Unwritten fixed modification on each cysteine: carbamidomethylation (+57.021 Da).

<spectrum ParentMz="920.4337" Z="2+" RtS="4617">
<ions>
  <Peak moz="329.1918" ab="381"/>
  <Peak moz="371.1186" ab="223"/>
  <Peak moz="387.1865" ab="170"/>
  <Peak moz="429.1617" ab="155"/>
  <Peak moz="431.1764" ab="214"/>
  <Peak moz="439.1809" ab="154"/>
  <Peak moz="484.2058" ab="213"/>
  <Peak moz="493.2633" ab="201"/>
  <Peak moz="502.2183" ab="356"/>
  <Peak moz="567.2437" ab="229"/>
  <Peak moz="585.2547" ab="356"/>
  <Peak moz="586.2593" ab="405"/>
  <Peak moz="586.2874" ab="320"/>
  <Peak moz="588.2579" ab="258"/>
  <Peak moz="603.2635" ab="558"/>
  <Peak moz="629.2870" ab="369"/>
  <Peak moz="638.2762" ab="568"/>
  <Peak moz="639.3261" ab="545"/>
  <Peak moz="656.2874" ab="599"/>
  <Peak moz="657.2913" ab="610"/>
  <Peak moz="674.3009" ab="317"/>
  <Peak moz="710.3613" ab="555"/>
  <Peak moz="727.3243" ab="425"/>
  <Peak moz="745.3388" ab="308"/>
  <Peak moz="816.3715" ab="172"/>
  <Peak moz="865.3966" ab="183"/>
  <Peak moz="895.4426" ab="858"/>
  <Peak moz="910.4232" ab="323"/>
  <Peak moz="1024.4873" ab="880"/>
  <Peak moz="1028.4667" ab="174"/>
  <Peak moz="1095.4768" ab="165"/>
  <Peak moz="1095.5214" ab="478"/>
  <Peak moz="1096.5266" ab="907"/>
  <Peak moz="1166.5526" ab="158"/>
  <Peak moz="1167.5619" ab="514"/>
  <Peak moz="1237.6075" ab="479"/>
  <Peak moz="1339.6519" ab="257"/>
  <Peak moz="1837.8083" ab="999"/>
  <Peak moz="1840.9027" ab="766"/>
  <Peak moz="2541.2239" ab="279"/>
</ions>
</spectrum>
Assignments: y3 (329.1918); y5 (639.3261); y6 (710.3613); y8 (895.4426); y9 (1024.4873); y10 (1095.5214); y11 (1166.5526); y12 (1237.6075); b4 (431.1764); b5 (502.2183); b6 (603.2635); b7 (674.3009); b8 (745.3388); b9 (816.3715); b5-H2O (484.2058); b6-H2O (585.2547); b7-H2O (656.2874); b8-H2O (727.3243); int LDSA (387.1865)
Call: DLDSATAAAENAAFYGPR
How sure: 99%
PTMs: none; Formula: C79H118N22O29; Monoisotopic mass: 1838.8435 Da; Intensity explained: 50%; Bonds covered: 10 of 17; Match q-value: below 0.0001; Taxon: Schizosaccharomyces pombe; Stretches of unproven order: D1-S4, N11-A12, F14-Y15, G16-R18

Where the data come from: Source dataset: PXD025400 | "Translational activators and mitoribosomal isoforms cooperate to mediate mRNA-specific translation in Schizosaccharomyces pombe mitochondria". Sample species: Schizosaccharomyces pombe 927. Experimental condition: material: mitochondria; extract: anti-cMyc immunoprecipitate. The digesting enzyme was trypsin. The instrument was timsTOF Pro.